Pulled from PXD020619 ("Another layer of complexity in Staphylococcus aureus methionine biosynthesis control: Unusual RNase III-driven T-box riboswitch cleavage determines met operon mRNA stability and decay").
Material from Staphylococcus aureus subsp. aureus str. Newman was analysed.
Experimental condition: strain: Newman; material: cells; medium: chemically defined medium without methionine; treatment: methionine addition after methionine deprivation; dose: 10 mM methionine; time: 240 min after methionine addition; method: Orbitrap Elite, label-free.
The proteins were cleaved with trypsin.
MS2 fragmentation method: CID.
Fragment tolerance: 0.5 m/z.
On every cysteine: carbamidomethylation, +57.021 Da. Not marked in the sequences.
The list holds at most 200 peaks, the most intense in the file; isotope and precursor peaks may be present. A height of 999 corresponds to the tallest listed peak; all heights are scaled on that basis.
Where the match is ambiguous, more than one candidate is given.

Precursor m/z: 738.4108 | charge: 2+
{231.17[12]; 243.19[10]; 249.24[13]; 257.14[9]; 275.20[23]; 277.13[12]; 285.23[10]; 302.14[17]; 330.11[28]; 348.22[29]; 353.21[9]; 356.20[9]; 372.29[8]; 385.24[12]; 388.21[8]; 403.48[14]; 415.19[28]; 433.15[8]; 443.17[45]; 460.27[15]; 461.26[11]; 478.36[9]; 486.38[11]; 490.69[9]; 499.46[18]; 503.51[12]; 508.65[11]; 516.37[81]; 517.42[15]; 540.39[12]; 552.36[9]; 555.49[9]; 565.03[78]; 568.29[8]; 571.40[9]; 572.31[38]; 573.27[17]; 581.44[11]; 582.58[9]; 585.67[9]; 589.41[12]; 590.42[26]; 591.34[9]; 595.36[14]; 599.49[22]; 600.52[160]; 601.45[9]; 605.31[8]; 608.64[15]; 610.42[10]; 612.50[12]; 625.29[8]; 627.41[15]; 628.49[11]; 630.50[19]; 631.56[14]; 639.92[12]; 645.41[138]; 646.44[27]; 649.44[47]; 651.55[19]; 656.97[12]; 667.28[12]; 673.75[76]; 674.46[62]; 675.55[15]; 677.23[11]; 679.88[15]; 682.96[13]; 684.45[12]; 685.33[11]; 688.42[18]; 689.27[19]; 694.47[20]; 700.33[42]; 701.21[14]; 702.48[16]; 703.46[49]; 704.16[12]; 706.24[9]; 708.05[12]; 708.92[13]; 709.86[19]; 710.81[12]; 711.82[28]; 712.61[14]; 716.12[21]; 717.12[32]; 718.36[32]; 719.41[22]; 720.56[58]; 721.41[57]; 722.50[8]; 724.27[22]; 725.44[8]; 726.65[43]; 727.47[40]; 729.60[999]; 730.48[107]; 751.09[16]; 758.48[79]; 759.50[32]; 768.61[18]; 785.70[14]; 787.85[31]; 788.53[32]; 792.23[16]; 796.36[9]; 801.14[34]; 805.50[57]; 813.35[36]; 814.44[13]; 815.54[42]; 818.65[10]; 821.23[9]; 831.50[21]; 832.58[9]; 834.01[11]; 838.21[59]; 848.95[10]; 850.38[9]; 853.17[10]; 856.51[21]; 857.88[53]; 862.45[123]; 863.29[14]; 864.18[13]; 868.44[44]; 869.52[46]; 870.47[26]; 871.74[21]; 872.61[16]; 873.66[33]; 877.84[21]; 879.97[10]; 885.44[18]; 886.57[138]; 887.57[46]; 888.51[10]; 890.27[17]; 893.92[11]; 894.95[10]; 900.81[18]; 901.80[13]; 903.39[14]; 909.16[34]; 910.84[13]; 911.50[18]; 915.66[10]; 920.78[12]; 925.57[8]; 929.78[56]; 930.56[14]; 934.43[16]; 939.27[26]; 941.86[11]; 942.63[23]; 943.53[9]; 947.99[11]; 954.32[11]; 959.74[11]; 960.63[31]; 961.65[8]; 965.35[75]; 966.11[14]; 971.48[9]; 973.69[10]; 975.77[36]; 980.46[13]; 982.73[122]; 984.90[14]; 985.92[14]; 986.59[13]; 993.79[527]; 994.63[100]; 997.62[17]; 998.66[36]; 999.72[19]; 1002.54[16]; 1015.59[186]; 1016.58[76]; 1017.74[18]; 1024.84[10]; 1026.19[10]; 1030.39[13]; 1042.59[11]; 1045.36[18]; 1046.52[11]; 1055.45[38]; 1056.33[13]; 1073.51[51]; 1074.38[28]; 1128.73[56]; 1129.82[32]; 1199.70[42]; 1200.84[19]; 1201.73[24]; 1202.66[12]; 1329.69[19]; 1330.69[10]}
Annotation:
729.60	precursor-H2O(2+)
1015.59	y8
600.52	y10(2+)
645.41	y5
886.57	y7
516.37	y4
758.48	y6
1016.58	y8 isotope
1128.73	y9
1073.51	b9
869.52	y7-NH3
887.57	y7 isotope
443.17	b4-H2O
868.44	y7-H2O
700.33	b6-H2O
1199.70	y10
572.31	b5-H2O
813.35	b7-H2O
998.66	y8-NH3
718.36	b6
759.50	y6 isotope
1129.82	y9 isotope
348.22	b3
330.11	b3-H2O
1074.38	b9 isotope
646.44	y5 isotope
870.47	y7-NH3 isotope
590.42	b5
1201.73	b10
275.20	y2
831.50	b7
999.72	y8-NH3 isotope
1200.84	y10 isotope
573.27	b5-H2O isotope
517.42	y4 isotope
701.21	b6-H2O isotope
1202.66	b10 isotope
591.34	b5 isotope
832.58	b7 isotope
Candidates, best first:
  EFALEQIELQKK, 99%
PTMs: none
Elemental formula: C67H110N16O21
Theoretical neutral mass: 1474.8031 Da
Cleavages seen: 9 of 11
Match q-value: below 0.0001
Taxon: Staphylococcus aureus
Residues whose order the peaks leave open: E1-F2